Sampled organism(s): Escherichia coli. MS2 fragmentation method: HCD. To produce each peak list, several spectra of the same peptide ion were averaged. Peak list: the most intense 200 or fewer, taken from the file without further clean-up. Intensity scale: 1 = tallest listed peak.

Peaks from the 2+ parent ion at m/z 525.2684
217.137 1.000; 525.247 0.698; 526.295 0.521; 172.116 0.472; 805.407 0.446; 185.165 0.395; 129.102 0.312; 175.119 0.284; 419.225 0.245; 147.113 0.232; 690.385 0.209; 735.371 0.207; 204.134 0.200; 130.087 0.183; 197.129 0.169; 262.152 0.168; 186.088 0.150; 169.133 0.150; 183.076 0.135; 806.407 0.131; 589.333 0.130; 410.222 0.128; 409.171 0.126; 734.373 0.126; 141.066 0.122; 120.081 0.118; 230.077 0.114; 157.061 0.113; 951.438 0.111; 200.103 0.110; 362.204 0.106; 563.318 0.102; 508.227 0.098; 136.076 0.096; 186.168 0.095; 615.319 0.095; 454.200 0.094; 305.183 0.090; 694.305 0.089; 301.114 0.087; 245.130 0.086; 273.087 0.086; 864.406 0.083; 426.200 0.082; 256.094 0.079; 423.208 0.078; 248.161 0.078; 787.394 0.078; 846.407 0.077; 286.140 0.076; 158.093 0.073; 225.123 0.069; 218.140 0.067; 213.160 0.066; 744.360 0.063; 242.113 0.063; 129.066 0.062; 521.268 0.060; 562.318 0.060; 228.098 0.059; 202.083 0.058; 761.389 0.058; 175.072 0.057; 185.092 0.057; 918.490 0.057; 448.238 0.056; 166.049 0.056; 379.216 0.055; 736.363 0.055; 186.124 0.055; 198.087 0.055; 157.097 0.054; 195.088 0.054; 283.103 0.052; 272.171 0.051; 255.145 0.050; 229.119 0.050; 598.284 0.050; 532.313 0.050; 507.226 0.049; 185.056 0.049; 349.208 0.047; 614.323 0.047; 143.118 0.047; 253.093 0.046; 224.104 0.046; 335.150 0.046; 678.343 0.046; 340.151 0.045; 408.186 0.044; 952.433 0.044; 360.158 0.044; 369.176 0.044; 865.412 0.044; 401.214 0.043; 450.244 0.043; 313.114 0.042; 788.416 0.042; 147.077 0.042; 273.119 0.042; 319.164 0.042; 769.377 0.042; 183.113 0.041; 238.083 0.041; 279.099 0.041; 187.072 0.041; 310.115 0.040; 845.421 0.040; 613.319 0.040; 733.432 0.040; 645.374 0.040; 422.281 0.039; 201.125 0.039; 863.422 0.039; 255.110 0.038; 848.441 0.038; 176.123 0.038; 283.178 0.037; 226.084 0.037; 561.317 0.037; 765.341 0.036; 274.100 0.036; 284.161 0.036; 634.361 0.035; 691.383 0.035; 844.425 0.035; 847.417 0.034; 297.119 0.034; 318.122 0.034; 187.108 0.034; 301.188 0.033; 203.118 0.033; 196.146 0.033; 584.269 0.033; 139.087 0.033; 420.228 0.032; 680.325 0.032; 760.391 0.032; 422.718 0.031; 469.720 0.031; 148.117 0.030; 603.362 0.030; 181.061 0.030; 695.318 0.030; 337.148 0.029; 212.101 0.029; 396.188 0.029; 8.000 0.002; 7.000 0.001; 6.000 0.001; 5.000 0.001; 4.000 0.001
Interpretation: MIDTGIGGTGK, near certain
Chemical formula: C43H76N12O16S
Monoisotopic mass: 1048.5223 Da
Cleavages seen: 10 of 10
Source protein: Glutamate--cysteine ligase (gshA, P0A6W9)
Residues: 455-465
Taxon: Escherichia coli
Labelled peaks: 129.10: y1-H2O, 130.09: y1-NH3, 147.11: y1, 148.12: y1 M+1, 186.12: y2-H2O, 187.11: y2-NH3, 204.13: y2, 217.14: a2, 218.14: a2 M+1, 245.13: b2, 256.09: int DTG-H2O, 273.12: int GGTG, 274.10: int DTG, 305.18: y3, 360.16: b3, 362.20: y4, 401.21: y5-H2O, 419.23: y5, 420.23: y5 M+1, 532.31: y6, 589.33: y7, 690.39: y8, 691.38: y8 M+1, 787.39: y9-H2O, 805.41: y9, 806.41: y9 M+1, 846.41: b9, 847.42: b9 M+1, 918.49: y10